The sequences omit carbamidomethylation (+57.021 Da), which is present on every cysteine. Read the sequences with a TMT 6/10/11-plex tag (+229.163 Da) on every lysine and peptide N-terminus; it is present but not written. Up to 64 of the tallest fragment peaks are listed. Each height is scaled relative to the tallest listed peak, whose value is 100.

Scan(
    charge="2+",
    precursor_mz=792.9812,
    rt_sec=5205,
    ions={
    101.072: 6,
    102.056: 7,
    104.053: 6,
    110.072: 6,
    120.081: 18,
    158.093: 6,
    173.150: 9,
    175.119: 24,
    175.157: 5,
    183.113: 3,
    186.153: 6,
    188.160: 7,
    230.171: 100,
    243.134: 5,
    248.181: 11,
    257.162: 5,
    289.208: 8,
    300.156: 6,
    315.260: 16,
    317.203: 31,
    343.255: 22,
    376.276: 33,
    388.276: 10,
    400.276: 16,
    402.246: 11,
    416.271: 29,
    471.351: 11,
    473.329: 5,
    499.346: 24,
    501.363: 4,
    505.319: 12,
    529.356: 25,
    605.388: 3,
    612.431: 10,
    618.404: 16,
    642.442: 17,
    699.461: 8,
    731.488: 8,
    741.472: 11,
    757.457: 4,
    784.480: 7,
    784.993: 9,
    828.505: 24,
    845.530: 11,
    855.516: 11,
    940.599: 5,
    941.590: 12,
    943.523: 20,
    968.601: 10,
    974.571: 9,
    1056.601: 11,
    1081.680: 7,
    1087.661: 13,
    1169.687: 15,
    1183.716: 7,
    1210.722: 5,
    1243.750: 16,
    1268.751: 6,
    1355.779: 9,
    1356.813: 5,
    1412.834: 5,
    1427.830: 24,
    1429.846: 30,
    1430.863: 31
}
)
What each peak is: [(175.119, "y1 +R"), (402.246, "y3 +QV"), (757.457, "y6 +ILE"), (943.523, "y8 +GE"), (1056.601, "y9 +I"), (1169.687, "y10 +L"), (1268.751, "y11 +V"), (317.203, "b1 +S"), (416.271, "b2 +V"), (529.356, "b3 +L"), (642.442, "b4 +I"), (699.461, "b5 +G"), (828.505, "b6 +E"), (941.590, "b7 +I"), (1183.716, "b9 +LE"), (158.093, "y1-NH3"), (257.162, "y2-NH3"), (289.208, "a1"), (388.276, "a2"), (501.363, "a3"), (300.156, "internal-IGE"), (101.072, "imm Q"), (102.056, "imm E"), (230.171, "intact tag")]
Matches:
1) SVLIGEILEQVR, firm
Modified residues: only the fixed ones | Molecular formula: C68[13C]4H126N17[15N]O21 | Monoisotopic mass: 1583.9449 Da | Share of listed intensity explained: 46% | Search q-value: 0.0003 | Protein: mRNA cap guanine-N(7) methyltransferase (RNMT, I3KDT3) | Protein's organism: Oreochromis niloticus | Measured neutral mass: 1583.948 Da | Order not fixed by the main ion series: L8-E9, Q10-V11
Probably mixed in: IGVIENLLEK (2+), giving y1 376.276, b2 400.276, b3 499.346, y2 505.319, b4 612.431, y3 618.404, y4 731.488, b5 741.472, y5 845.530, b6 855.516, b7 968.601, y6 974.571, b8 1081.680, y7 1087.661, b9 1210.722, y9 1243.750

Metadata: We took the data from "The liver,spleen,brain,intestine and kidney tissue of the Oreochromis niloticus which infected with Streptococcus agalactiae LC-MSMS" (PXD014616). Organism(s): Oreochromis niloticus niloticus. Conditions of this sample: fraction: 5. enzyme=trypsin. Run on Q Exactive, fragmented with HCD.